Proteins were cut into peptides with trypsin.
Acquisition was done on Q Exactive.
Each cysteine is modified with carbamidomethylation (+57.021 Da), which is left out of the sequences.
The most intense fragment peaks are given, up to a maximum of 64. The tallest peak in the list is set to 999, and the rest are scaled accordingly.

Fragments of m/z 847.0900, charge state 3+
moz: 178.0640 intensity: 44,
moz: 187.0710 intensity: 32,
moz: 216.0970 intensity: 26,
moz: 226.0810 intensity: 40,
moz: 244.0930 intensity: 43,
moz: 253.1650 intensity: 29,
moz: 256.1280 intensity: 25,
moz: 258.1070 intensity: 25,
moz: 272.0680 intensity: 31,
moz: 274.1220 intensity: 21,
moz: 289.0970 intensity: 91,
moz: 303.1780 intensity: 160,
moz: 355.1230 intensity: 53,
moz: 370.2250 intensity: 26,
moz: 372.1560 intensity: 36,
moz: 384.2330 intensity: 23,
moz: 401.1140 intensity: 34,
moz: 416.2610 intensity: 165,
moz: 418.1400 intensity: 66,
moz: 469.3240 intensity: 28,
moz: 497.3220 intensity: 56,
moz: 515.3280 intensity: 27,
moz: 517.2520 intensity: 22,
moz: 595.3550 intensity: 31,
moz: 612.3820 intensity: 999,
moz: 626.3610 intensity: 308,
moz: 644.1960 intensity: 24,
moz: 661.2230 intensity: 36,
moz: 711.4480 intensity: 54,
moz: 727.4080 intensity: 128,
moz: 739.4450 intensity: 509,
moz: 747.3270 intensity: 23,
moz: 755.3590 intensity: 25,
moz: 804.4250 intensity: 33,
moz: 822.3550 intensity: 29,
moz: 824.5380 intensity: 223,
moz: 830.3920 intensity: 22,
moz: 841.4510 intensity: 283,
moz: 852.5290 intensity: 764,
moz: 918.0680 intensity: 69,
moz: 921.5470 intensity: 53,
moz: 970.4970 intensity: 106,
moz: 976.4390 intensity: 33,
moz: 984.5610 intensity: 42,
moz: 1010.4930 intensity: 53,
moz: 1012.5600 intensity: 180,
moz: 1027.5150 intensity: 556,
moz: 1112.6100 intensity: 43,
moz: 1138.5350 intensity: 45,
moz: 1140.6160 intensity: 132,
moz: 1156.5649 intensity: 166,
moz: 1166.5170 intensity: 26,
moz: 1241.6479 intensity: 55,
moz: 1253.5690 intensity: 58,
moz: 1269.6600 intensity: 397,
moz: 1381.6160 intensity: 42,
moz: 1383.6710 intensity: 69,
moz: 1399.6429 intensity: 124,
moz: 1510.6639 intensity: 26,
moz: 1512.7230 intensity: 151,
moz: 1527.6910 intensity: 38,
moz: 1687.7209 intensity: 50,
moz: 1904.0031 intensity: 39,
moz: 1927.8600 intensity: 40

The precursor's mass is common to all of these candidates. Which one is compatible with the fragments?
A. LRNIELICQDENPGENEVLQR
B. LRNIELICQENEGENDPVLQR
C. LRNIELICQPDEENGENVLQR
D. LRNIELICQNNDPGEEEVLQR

LRNIELICQENEGENDPVLQR, choice B. The b and y ion matches total 14 for A, 21 for B, 14 for C and 14 for D.

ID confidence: 99%
Assignments: y2 at 303.1780, y3 at 416.2610, y4 at 515.3280, y5 at 612.3820, y6 at 727.4080, y7 at 841.4510, y8 at 970.4970, y9 at 1027.5150, y10 at 1156.5649, y12 at 1399.6429, y13 at 1527.6910, y14 at 1687.7209, b3 at 384.2330, b4 at 497.3220, b5 at 626.3610, b6 at 739.4450, b6²⁺ at 370.2250, b7 at 852.5290, b8 at 1012.5600, b9 at 1140.6160, b10 at 1269.6600, y5-NH3 at 595.3550, y9-NH3 at 1010.4930, y11-NH3 at 1253.5690, y13-NH3 at 1510.6639, b2-NH3 at 253.1650, a4 at 469.3240, a6 at 711.4480, a7 at 824.5380, a8 at 984.5610, internal-EG at 187.0710, internal-EN-CO at 216.0970, internal-EN-H2O at 226.0810, internal-EN at 244.0930, internal-QE at 258.1070, internal-IC at 274.1220, internal-CQ at 289.0970, internal-CQE at 418.1400